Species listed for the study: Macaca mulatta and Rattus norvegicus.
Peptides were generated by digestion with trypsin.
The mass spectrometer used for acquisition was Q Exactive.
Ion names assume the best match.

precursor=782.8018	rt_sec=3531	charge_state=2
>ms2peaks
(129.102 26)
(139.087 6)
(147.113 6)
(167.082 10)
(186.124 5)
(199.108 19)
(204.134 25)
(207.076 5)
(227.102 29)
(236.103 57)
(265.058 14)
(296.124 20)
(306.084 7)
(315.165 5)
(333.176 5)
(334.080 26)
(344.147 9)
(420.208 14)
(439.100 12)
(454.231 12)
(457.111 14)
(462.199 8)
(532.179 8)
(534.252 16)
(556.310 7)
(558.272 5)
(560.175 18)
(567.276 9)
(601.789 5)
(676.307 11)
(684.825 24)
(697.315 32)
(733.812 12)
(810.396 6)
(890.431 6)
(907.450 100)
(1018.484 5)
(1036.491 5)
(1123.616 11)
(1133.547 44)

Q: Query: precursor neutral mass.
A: First m/z − 1.00728, then × 2: 1563.589 Da.

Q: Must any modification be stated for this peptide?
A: Yes, list phosphorylation on S1 and phosphorylation on S3.

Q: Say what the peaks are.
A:
m/z 147.11: y1
m/z 204.13: y2
m/z 333.18: y3
m/z 420.21: y4
m/z 534.25: y5
m/z 697.32: y6
m/z 810.40: y7
m/z 907.45: y8
m/z 454.23: y8++
m/z 1036.49: y9
m/z 1133.55: y10
m/z 567.28: y10++
m/z 265.06: b2
m/z 129.10: y1-H2O
m/z 186.12: y2-H2O
m/z 315.17: y3-H2O
m/z 890.43: y8-NH3
m/z 1018.48: y9-H2O
m/z 558.27: y10-H2O++
m/z 601.79: y11-H3PO4++
m/z 167.08: b2-H3PO4
m/z 334.08: b3-H3PO4
m/z 560.18: b5-H3PO4
m/z 733.81: parent-H3PO4++
m/z 199.11: int PE-CO
m/z 227.10: int PE

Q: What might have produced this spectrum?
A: S[Phospho]PS[Phospho]PEPIYNSEGK
Match confidence: almost certain
Other possibilities: none

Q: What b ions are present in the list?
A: b2.

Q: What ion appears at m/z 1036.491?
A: That peak, m/z 1036.491, is y9: the last 9 residues (EPIYNSEGK), charge 1+.